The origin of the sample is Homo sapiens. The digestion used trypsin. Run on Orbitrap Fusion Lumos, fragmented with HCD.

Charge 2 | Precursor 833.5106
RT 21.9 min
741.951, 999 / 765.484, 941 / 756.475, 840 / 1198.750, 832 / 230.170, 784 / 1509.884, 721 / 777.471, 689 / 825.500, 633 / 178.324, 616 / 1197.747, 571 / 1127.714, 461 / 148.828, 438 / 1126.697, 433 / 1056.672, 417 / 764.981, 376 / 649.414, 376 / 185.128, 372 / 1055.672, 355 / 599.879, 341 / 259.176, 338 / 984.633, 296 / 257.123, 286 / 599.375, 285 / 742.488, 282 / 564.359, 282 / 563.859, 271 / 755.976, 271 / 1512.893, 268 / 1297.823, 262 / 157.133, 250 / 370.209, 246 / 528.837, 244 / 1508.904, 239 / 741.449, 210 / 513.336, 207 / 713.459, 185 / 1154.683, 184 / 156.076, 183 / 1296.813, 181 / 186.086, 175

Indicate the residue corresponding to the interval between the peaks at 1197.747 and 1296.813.
The residue mass of valine (V) is 99.068, which matches the gap of 99.066.

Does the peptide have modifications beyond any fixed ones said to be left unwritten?
Affirmative: a TMT 6/10/11-plex tag on K10 and a TMT 6/10/11-plex tag on K11.

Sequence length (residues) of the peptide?
It contains 12 residues.

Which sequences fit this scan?
IAGQVAAANK[TMT6plex]K[TMT6plex]H
Assignment confidence: firm, 99%

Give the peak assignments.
[(156.076, "y1"), (157.133, "a2"), (185.128, "b2"), (230.170, "whole tag"), (257.123, "internal AGQ"), (370.209, "b4"), (513.336, "y2"), (563.859, "y6^2+"), (564.359, "y6^2+ iso1"), (599.375, "y7^2+"), (599.879, "y7^2+ iso1"), (741.449, "y10^2+"), (755.976, "b11^2+"), (984.633, "y4"), (1055.672, "y5"), (1056.672, "y5 iso1"), (1126.697, "y6"), (1197.747, "y7"), (1198.750, "y7 iso1"), (1296.813, "y8"), (1297.823, "y8 iso1")]

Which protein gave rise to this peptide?
Small ribosomal subunit protein eS19 (RPS19, P39019), residues 134 to 145.

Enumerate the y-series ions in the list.
y1, y2, y4, y5, y6, y7, y8 and y10.

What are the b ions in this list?
b2, b4 and b11.

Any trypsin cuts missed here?
Total missed: 2 (after K10 and K11).